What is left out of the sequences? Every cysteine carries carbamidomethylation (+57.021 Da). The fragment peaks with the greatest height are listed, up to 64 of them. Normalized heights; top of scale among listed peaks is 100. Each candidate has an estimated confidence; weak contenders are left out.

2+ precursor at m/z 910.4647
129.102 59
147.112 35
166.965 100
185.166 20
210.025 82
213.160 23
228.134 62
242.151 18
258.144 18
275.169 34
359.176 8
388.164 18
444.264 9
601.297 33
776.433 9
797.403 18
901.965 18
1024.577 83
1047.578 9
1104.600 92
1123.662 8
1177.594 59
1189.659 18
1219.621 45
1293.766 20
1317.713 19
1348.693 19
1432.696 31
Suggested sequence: AGVMLEDGPAKFTDIQK - high, 99%
Formula: C80H130N20O26S
Theoretical neutral mass: 1818.9186 Da
Mass error: -2.1 ppm
Backbone bonds with an ion: 9 of 16
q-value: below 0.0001
Organism: Pseudomonas putida
Fragment matches: 147.11 y1 +K; 275.17 y2 +Q; 1047.58 y9; 1104.60 y10 +G; 1219.62 y11 +D; 1348.69 y12 +E; 228.13 b3 +AGV; 359.18 b4 +M; 601.30 b6 +LE; 1432.70 b14; 129.10 y1-H2O; 258.14 y2-NH3; 901.97 p-NH3 2+; 242.15 IQ internal

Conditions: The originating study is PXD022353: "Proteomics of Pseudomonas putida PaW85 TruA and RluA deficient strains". Derived from Pseudomonas putida KT2440. Recorded for this sample: strain: PaW85 (KT2440 isogenic); material: whole cells; genotype: truA deletion; medium: M9 glucose + casamino acids; time: mid-log phase. Protease used: trypsin. The instrument in this experiment was LTQ Orbitrap XL.